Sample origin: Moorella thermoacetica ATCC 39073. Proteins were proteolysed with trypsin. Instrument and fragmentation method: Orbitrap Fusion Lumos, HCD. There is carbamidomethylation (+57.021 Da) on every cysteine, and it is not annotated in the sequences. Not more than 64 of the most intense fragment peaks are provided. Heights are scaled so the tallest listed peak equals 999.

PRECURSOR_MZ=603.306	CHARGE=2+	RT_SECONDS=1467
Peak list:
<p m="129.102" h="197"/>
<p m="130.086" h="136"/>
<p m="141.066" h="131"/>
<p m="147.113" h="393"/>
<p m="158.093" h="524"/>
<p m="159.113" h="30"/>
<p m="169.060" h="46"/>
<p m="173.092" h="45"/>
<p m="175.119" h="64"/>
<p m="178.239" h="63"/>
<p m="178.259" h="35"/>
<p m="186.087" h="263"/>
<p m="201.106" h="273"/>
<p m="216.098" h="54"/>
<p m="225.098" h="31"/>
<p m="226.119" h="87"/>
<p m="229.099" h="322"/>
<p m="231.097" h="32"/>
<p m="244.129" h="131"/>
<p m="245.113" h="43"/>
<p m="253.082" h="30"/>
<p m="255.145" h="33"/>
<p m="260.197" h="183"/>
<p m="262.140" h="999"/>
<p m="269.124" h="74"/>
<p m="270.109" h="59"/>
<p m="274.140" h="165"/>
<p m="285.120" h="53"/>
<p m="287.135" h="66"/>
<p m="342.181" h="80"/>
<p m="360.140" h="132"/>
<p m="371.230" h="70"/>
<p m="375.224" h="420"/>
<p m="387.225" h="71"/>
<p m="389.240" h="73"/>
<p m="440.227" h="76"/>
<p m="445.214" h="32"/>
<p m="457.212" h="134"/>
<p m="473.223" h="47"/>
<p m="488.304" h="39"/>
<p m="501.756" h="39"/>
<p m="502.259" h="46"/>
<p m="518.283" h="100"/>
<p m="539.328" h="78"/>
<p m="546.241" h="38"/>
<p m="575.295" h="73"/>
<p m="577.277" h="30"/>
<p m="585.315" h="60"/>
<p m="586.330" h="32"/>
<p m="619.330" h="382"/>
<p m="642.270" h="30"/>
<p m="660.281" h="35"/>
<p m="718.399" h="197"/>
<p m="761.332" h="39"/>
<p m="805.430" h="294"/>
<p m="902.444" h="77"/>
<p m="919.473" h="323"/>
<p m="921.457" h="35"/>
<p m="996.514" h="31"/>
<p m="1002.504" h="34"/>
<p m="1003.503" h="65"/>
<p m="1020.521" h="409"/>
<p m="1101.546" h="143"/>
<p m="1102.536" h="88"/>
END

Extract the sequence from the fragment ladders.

A neutral mass of 1204.597 Da follows from the precursor at m/z 603.306 with charge 2+.

The y series goes from the C-terminus, and its starting value is water plus a proton (19.018):
y1 147.113: +128.095 = K
y2 260.197: +113.084 = L/I
y3 389.240: +129.043 = E
y4 518.283: +129.043 = E
y5 619.330: +101.047 = T
y6 718.399: +99.069 = V
y7 805.430: +87.031 = S
y8 919.473: +114.043 = N
y9 1020.521: +101.048 = T
MH+ exceeds the last y ion by 185.08, corresponding to a gap (could be A + N, or G + Q, in either order)

b series, read from the N-terminus, beginning at a proton (1.007):
b2 186.087: +185.080 = a gap (could be A + N, or G + Q, in either order)
b3 287.135: +101.048 = T

Together the steps give [gap 185.080]TNSVTEELK, with each open stretch written as its mass. Each L may be isoleucine.

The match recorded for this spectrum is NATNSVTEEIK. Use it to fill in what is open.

- NA: calculated 185.080, observed 185.080
Peptide mass: 1204.594 Da (calculated).

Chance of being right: 99%
Matched peaks:
158.093: a2
1020.521: y9
147.113: y1
619.330: y5
919.473: y8
805.430: y7
186.087: b2
718.399: y6
129.102: y1-H2O
260.197: y2
130.086: y1-NH3
360.140: internal TEE
518.283: y4
902.444: y8-NH3
269.124: b3-H2O
389.240: y3
371.230: y3-H2O
287.135: b3
1003.503: y9-NH3
270.109: b3-NH3
216.098: internal TN
473.223: internal TEEI
169.060: b2-NH3
502.259: y9-H2O++ isotope
173.092: internal AT
501.756: y9-H2O++
1002.504: y9-H2O
231.097: internal TE